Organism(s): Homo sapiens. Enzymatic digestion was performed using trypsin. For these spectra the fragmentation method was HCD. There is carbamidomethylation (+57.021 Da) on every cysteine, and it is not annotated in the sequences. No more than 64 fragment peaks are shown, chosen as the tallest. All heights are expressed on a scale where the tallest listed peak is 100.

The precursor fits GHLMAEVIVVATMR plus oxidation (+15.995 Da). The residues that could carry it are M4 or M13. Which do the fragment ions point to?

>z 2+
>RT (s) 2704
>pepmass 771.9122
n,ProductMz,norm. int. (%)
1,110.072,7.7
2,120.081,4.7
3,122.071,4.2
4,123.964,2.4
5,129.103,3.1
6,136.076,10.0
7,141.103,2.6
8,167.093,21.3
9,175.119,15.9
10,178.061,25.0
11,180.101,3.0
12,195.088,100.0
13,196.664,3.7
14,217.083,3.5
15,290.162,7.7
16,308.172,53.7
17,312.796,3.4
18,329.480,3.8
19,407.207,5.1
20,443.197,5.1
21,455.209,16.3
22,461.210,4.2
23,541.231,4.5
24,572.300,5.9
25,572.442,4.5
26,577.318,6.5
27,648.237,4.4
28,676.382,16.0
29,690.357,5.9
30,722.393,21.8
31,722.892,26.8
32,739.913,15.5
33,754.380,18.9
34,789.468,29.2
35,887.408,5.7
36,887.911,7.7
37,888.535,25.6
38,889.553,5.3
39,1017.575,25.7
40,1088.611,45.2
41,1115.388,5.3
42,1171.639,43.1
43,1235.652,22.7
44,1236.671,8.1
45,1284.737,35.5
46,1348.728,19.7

A fit to y7 at 789.468, y9 at 1017.575 and y10 at 1088.611 is obtained with M4 and not with M13. The modification resides on M4; written in full, GHLM(ox)AEVIVVATMR.

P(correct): 0.99
Explained peaks: Imm-H (110.07); a2 (167.09); y1 (175.12); b2 (195.09); b3-H2O (290.16); b3 (308.17); y3 (407.21); b4 (455.21); int LM(ox)AE (461.21); y5 (577.32); y6 (676.38); b7-CH4SO (690.36); parent-CH4SO++ (739.91); y7 (789.47); y8 (888.54); y9 (1017.58); y10 (1088.61); y11 (1235.65); y12-CH4SO (1284.74); y12 (1348.73)